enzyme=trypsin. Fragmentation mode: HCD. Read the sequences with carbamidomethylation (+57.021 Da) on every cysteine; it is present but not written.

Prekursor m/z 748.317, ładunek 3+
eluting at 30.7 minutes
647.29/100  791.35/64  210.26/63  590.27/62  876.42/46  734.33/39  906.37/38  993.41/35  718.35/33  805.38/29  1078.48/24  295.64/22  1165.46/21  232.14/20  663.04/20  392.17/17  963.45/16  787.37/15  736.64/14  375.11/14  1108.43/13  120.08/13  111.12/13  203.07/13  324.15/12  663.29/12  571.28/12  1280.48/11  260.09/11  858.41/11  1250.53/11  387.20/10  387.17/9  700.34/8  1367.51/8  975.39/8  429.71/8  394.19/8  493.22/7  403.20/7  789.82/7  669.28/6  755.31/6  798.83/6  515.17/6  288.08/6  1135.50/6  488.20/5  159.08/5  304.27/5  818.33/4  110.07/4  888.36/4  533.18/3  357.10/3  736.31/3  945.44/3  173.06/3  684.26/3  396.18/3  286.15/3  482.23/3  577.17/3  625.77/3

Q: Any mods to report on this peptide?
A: None.

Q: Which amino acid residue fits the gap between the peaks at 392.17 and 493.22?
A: The observed gap, 101.05, agrees with the residue mass of threonine (T), 101.05.

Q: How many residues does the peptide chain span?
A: 22 residues long.

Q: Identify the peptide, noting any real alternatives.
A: {"ERTPSFSASDGDSDGSGPTCGR": "99%"}

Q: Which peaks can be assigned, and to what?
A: y6 at 647.29 | y8 at 791.35 | y5 at 590.27 | b8 at 876.42 | y7 at 734.33 | y9 at 906.37 | y10 at 993.41 | b6 at 718.35 | b7 at 805.38 | b10 at 1078.48 | y5^2 at 295.64 | y12 at 1165.46 | y2 at 232.14 | y3 at 392.17 | b9 at 963.45 | b7-H2O at 787.37 | internal SDGD at 375.11 | y11 at 1108.43 | imm. F at 120.08 | internal SD at 203.07 | y6^2 at 324.15 | b5 at 571.28 | y13 at 1280.48 | internal SDG at 260.09 | b8-H2O at 858.41 | b12 at 1250.53 | b3 at 387.20 | y8-H2O^2 at 387.17 | b6-H2O at 700.34 | y14 at 1367.51 | y10-H2O at 975.39 | b8-H2O^2 at 429.71 | b7-H2O^2 at 394.19 | y4 at 493.22 | b7^2 at 403.20 | b16-H2O^2 at 789.82 | b13^2 at 669.28 | b15^2 at 755.31 | b16^2 at 798.83 | internal DGD at 288.08 | b11 at 1135.50 | y10-H2O^2 at 488.20 | internal SA at 159.08 | b17-H2O^2 at 818.33 | y9-H2O at 888.36 | b9-H2O at 945.44 | internal DG at 173.06 | y14^2 at 684.26 | y8^2 at 396.18 | b2 at 286.15 | b9^2 at 482.23 | b12^2 at 625.77

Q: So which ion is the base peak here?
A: That peak, m/z 647.29, is y6: the last 6 residues (GPTCGR), charge 1+.

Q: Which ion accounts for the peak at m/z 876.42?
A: The peak at m/z 876.42 is b8: the first 8 residues (ERTPSFSA), charge 1+.